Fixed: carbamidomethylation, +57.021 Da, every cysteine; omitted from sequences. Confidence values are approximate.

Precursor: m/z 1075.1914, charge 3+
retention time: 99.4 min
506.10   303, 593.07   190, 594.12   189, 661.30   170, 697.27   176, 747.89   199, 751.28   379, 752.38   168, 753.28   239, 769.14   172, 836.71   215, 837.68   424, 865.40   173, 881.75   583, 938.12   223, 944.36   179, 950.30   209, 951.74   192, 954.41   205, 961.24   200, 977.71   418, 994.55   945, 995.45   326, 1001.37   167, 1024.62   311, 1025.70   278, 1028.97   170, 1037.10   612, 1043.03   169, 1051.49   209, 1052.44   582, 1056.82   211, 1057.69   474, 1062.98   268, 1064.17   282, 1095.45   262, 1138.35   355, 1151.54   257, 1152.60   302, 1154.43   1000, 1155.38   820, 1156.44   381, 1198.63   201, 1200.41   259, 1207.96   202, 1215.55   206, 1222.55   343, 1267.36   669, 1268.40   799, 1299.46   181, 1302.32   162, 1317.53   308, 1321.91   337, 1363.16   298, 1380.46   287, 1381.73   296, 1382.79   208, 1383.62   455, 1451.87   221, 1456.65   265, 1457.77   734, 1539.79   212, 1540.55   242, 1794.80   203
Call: VALQSPDVELVAVNDPFITTDYM[Oxidation]TYMFK
Match confidence: fair
Other contenders: VALQSPDVELVAVNDPFITTDYMTYM[Oxidation]FK [speculative]
Positional isomers that this scan does not fully resolve.
Neutral mass: 3222.552 Da
Annotated peaks for the leading candidate:
* 1268.40 = b23++
* 1037.10 = y17++
* 1052.44 = b10
* 1222.55 = b12
* 1363.16 = y23++
* 1456.65 = b26-H2O++
* 1151.54 = b11
* 1215.55 = y9
* 954.41 = b18++
* 1794.80 = b17
* 1207.96 = y20++
* 951.74 = y15++
* 1299.46 = y10-NH3
* 1001.37 = y16++

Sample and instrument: The sample was digested using trypsin. Fragmentation type: CID. Fragment masses are of low resolution, good to about 0.5 m/z.